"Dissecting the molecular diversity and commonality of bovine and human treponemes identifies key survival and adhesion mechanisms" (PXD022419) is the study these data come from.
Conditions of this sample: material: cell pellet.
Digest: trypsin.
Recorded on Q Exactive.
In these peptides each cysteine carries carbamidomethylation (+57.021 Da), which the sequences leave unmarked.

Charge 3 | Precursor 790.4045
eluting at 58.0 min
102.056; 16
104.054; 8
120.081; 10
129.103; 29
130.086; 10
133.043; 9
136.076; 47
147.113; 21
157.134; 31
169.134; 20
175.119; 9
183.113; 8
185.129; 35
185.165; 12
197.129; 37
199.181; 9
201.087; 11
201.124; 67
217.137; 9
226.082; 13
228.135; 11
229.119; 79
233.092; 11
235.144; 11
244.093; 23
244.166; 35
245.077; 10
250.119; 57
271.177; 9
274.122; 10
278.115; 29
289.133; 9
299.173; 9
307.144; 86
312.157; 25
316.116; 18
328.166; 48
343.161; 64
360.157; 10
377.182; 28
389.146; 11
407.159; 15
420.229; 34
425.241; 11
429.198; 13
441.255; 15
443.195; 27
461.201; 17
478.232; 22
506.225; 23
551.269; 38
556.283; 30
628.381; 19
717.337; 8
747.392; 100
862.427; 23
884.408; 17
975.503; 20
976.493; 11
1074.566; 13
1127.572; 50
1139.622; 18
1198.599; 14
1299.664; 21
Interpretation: LAEDIAGGLMVTAPAESDLRDPK
Confidence: high, 90%
Molecular formula: C101H169N27O36S; Precursor error: -1.2 ppm; Cleavages seen: 8 of 22; Protein match: 4-hydroxybutyryl-CoA dehydratase/vinylacetyl-CoA-Delta-isomerase (HMPREF9195_01869, A0AA87NQI7)
Assigned peaks:
102.06	imm. E
104.05	imm. M
129.10	y1-18
130.09	y1-17
147.11	y1
157.13	a2
185.13	b2
244.17	y2
429.20	b4
628.38	y5
1127.57	y10
1198.60	y11
1299.66	y12
Apparently also in the isolation window: VENYVLDPVMICK (2+), giving b2 229.12, y2 307.14, b3 343.16, y3 420.23, b4 506.23, y4 551.27, y6 747.39, y8 975.50, y9 1074.57